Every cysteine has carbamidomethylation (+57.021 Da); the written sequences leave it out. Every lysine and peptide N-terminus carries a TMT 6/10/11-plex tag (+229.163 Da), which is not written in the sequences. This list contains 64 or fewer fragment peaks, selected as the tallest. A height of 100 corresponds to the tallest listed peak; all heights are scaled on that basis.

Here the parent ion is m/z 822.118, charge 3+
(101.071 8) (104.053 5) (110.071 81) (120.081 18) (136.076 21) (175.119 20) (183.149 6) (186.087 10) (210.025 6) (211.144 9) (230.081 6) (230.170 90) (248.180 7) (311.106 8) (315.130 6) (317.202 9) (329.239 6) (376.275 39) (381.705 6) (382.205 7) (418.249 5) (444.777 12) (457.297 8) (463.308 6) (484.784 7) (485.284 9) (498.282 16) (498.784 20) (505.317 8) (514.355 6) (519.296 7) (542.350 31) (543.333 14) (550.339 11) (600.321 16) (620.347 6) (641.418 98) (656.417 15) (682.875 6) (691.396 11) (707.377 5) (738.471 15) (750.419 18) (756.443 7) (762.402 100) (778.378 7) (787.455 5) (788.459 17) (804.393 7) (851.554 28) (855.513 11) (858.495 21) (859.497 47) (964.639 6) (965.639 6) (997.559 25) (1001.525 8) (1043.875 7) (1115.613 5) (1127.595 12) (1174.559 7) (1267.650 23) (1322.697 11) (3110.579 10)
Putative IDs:
  AIGAVPLIQGEYM[Oxidation]IPCEK at M+1 - 90%
Mods: oxidation on M13; Bond coverage: 8 of 17
Matched peaks:
376.275 → y1
505.317 → y2
762.402 → y4
381.705 → y4^2+
542.350 → b4
641.418 → b5
738.471 → b6
851.554 → b7
964.639 → b8
514.355 → a4
315.130 → int(QGE)
101.071 → immonium Q
104.053 → immonium M
136.076 → immonium Y
230.170 → whole tag
382.205 → y4^2+ isotope
965.639 → b8 isotope

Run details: Material from Homo sapiens was analysed. Recorded for this sample: material: esophageal biopsy; multiplexed: Barrett's esophagus, paired adjacent normal and non-Barrett's control biopsies. enzyme=trypsin. Note that the instrument was Q Exactive HF-X. Peaks come from MaxQuant's processed lists, in which most multiply charged fragments are given as 1+.